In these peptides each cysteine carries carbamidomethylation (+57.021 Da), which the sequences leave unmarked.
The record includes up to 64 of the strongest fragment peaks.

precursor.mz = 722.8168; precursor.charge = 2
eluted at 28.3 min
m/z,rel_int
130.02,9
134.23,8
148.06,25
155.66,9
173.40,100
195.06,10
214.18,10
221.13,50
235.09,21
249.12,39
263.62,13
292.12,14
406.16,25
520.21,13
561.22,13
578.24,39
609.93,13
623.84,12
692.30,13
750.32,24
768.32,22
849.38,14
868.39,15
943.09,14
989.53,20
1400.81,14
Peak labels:
y1: 148.06
a2: 221.13
y2: 235.09
b2: 249.12
y3: 292.12
y4: 406.16
y6-NH3: 561.22
y6: 578.24
b7-H2O: 750.32
b7: 768.32
b8-H2O: 849.38
First choice: TFVDSM[+15.9949]AVTANGSE
Confidence: very strong
Modified residues: oxidation on M6; Molecular formula: C59H93N15O25S; Calculated mass: 1443.6188 Da; Precursor mass error: +0.2 ppm; Backbone bonds with an ion: 7 of 13; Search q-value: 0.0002; From protein: WD40-like Beta Propeller Repeat protein (FEAC_03170, A0A0D8FXK3); Residues: 174-187; Taxon: Ferrimicrobium acidiphilum; Precursor neutral mass: 1443.619 Da; Residues whose order the peaks leave open: T1-F2, V3-A7, T9-A10

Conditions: Species sampled: Ferrimicrobium acidiphilum DSM 19497. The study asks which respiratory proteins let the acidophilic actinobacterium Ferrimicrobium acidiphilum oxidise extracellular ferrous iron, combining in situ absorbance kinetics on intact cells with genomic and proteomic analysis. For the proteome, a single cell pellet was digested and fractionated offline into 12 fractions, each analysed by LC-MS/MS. Sample conditions: run type: fraction series; strain: DSM 19497; material: cells; fraction: basic reverse phase fraction 04. The sample was digested using trypsin. Note that the data were acquired on Orbitrap Fusion with HCD fragmentation.